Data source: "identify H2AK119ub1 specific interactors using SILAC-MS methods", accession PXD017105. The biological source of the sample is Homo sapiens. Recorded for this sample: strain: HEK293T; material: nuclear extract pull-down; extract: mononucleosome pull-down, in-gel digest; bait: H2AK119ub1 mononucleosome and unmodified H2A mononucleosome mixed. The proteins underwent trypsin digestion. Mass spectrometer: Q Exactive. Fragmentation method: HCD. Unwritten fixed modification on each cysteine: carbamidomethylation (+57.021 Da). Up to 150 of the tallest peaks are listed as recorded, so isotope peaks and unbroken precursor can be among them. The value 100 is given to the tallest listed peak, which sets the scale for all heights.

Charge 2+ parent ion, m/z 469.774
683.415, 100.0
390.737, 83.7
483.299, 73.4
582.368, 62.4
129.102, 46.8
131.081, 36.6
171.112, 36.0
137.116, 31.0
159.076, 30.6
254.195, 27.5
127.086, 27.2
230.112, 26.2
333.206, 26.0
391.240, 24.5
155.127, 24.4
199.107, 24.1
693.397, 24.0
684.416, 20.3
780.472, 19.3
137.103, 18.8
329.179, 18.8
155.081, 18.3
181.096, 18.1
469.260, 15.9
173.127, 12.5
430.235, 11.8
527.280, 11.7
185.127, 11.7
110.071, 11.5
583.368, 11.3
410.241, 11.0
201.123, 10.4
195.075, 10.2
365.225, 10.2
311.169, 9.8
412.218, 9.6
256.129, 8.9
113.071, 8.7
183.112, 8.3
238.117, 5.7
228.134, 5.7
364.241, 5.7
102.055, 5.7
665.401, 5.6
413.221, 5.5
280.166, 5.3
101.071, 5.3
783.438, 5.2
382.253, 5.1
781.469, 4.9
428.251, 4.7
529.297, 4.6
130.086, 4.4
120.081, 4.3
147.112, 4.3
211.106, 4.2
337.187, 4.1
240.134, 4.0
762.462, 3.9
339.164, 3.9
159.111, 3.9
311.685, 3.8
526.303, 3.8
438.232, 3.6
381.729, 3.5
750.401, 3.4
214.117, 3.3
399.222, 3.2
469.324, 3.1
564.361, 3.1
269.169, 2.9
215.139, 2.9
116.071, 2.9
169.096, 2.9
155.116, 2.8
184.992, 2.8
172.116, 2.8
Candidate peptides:
1) TGPTVTQVK(+8) 0.99
PTMs: a heavy SILAC label on K9; Explained intensity: 77%; Bonds covered: 7 of 8; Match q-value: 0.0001; Species: Homo sapiens; Measured neutral mass: 937.533 Da; Stretches of unproven order: T1-G2
Peak annotations: 155.13 = y1, 254.20 = y2, 382.25 = y3, 483.30 = y4, 582.37 = y5, 683.42 = y6, 780.47 = y7, 390.74 = y7++, 159.08 = b2, 256.13 = b3, 137.12 = y1-H2O, 364.24 = y3-H2O, 365.23 = y3-NH3, 564.36 = y5-H2O, 665.40 = y6-H2O, 333.21 = y6-H2O++, 762.46 = y7-H2O, 381.73 = y7-H2O++, 410.24 = y8-H2O++, 238.12 = b3-H2O, 339.16 = b4-H2O, 438.23 = b5-H2O, 131.08 = a2, 228.13 = a3, 127.09 = internal-GP-CO, 155.08 = internal-GP, 171.11 = internal-PT-CO, 173.13 = internal-TV-CO, 181.10 = internal-PT-H2O, 183.11 = internal-TV-H2O, 199.11 = internal-PT, 201.12 = internal-TV, 230.11 = internal-TQ, 311.17 = internal-VTQ-H2O, 329.18 = internal-VTQ, 399.22 = internal-PTVT, 428.25 = internal-VTQV, 527.28 = internal-PTVTQ, 101.07 = imm. Q, 172.12 = internal-PT-CO isotope, 391.24 = y7++ isotope, 583.37 = y5 isotope, 684.42 = y6 isotope, 781.47 = y7 isotope